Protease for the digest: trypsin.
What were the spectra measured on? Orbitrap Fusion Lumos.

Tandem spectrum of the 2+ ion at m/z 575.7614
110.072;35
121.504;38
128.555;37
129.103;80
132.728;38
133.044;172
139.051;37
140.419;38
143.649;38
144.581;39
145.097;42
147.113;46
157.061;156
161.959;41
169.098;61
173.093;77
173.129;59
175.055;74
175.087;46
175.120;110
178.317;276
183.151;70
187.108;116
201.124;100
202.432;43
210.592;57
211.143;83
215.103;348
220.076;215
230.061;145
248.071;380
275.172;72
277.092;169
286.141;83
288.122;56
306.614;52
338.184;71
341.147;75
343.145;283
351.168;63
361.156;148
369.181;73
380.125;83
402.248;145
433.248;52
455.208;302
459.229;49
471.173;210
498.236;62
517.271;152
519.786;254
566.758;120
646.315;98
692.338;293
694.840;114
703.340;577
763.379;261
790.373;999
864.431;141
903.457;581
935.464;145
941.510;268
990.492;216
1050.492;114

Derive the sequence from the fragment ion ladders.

Precursor: m/z 575.7614; charge: 2+; neutral mass: 1149.508 Da.

Here is the y series, read from the C-terminus and starting from water plus a proton (19.018):
y1 175.120: +156.102 = R
y3 402.248: +227.128 = perhaps A + R, or L/I + N, or Q + V (order unknown)
y4 517.271: +115.023 = D
y5 646.315: +129.044 = E
y6 703.340: +57.025 = G
y7 790.373: +87.033 = S
y8 903.457: +113.084 = L/I
y9 990.492: +87.035 = S
Last y ion to whole peptide (MH+): 160.02 = C(+57.02)

b ladder (N-terminus first), start = proton (1.007):
b2 248.071: +247.064 = perhaps C(+57.02) + S (order unknown)
b3 361.156: +113.085 = L/I

Together the steps give C(cam)SLSGED[gap 227.128]R, with each open stretch written as its mass. Leu and Ile weigh the same, so both are written L.

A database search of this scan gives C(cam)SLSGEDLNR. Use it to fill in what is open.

227.128 Da is LN, whose residues add up to 227.127.
The peptide's calculated mass is 1149.508 Da.

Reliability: 99%
Peak labels: 175.120 -> y1, 402.248 -> y3, 517.271 -> y4, 646.315 -> y5, 703.340 -> y6, 790.373 -> y7, 903.457 -> y8, 990.492 -> y9, 248.071 -> b2, 361.156 -> b3, 230.061 -> b2-H2O, 343.145 -> b3-H2O, 133.044 -> a1, 220.076 -> a2, 566.758 -> precursor-H2O²⁺, 173.129 -> internal SL-CO, 201.124 -> internal SL